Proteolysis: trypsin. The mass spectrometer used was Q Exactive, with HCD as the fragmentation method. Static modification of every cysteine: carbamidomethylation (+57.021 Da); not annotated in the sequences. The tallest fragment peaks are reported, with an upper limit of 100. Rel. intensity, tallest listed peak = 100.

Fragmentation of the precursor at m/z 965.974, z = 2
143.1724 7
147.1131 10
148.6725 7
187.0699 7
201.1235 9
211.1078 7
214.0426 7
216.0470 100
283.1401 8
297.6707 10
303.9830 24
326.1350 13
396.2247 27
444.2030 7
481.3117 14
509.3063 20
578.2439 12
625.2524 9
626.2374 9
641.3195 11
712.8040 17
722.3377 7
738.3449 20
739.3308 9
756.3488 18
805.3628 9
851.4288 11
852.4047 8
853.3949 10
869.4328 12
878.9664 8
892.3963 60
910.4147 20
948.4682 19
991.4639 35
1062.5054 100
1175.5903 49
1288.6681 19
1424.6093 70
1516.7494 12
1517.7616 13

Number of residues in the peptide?
19 residues.

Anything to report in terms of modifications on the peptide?
No, none to report.

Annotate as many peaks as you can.
y1 (147.1131), y5 (578.2439), y7 (805.3628), y8 (892.3963), y9 (991.4639), y10 (1062.5054), y11 (1175.5903), y12 (1288.6681), y15 (1516.7494), b8 (756.3488), b9 (869.4328), b2-H2O (211.1078), b3-H2O (326.1350), b7-H2O (625.2524), b7-NH3 (626.2374), b8-H2O (738.3449), b8-NH3 (739.3308), b9-H2O (851.4288), b9-NH3 (852.4047), a2 (201.1235), DA internal (187.0699), y15 13C (1517.7616)

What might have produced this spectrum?
EVDAGGNLIAVSNLNDSDK (confidence 99%)

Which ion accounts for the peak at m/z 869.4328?
m/z 869.4328 is due to b9, that is, the first 9 residues (EVDAGGNLI), charge 1+.

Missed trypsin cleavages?
No, none.

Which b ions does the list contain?
b8 and b9.